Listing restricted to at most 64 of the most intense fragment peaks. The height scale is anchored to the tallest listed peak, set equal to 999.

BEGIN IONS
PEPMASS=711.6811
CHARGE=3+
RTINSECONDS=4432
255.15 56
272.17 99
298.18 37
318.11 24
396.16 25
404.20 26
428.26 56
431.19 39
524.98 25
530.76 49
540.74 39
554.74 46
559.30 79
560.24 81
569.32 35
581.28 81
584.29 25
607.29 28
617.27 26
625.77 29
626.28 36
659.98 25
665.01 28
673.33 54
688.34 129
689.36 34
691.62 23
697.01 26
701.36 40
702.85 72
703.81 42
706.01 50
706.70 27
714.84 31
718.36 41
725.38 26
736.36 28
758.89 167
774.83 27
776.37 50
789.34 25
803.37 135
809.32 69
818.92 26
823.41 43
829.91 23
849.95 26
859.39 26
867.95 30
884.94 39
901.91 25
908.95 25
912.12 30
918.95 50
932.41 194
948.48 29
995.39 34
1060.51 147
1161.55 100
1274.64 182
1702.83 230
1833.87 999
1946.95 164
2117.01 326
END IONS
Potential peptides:
  WIMGEIELTKEDEMPVGR [99%]
Formula: C93H149N23O30S2; Calculated mass: 2132.0282 Da; Mass error: -3.2 ppm; Explained intensity: 62%; Bonds covered: 13 of 17; Precursor neutral mass: 2132.021 Da; Order not shown by the fragments: I6-E7, P15-R18
Interpreted peaks:
| m/z | ion |
|---|---|
| 272.17 | a2 |
| 318.11 | MGE internal |
| 428.26 | y4 |
| 431.19 | IMGE internal |
| 530.76 | y9 2+ |
| 559.30 | y5 |
| 581.28 | y10 2+ |
| 617.27 | b5 |
| 688.34 | y6 |
| 706.01 | prec-NH3 3+ |
| 714.84 | b12-NH3 2+ |
| 758.89 | y13 2+ |
| 803.37 | y7 |
| 823.41 | y14 2+ |
| 932.41 | y8 |
| 1060.51 | y9 |
| 1161.55 | y10 |
| 1274.64 | y11 |
| 1702.83 | y15 |
| 1833.87 | y16 |
| 1946.95 | y17 |

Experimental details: Whole fluids stacked on NuPAGE gel and in-gel trypsin digested; HPLC fractions digested in solution. nanoLC on Aurora C18 column with 120 min (fluids) or 40 min (fractions) gradient, timsTOF Pro PASEF DDA. The proteins had been digested by trypsin. The spectra were recorded on timsTOF Pro.